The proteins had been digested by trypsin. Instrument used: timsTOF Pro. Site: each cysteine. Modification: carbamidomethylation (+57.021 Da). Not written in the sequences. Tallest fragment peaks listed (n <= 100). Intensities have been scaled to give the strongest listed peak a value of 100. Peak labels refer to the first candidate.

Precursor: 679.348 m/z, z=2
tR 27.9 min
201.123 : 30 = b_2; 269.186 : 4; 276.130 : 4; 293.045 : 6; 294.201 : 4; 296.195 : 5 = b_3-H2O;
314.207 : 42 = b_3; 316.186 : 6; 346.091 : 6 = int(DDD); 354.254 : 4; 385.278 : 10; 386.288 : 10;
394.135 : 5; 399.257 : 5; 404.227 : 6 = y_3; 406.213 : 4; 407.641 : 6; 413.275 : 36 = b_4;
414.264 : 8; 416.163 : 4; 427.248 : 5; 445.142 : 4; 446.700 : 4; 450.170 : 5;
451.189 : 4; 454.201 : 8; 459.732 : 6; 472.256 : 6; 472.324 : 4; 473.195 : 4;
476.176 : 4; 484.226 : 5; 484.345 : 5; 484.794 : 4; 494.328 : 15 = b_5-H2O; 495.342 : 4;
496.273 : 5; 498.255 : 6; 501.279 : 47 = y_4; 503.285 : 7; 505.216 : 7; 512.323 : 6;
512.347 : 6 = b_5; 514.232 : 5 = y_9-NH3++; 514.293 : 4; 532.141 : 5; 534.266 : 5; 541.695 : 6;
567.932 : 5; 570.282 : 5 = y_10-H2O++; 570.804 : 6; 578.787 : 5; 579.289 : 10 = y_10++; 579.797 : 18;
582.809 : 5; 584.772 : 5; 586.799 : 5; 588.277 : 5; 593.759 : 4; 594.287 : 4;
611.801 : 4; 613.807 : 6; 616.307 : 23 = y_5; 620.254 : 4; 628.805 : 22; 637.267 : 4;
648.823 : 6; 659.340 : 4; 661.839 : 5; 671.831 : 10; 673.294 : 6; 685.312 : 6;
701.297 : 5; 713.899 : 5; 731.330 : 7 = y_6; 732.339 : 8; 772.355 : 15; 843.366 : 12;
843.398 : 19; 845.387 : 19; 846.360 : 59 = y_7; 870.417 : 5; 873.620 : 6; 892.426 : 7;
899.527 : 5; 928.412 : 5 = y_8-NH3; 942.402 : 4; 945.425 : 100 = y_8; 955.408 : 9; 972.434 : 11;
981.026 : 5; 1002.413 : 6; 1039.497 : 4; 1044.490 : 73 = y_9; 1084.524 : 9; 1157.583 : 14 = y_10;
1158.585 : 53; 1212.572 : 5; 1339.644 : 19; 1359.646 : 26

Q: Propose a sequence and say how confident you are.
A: TVLVVDDDPTQR
Probability correct: 99%
Next best: n/a

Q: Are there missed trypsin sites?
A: There are none.

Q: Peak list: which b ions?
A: b2, b3, b4 and b5.

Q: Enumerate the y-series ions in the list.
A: y3, y4, y5, y6, y7, y8, y9 and y10.

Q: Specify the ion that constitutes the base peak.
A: m/z 945.425 corresponds to y_8, i.e. the last 8 residues (VDDDPTQR), charge 1+.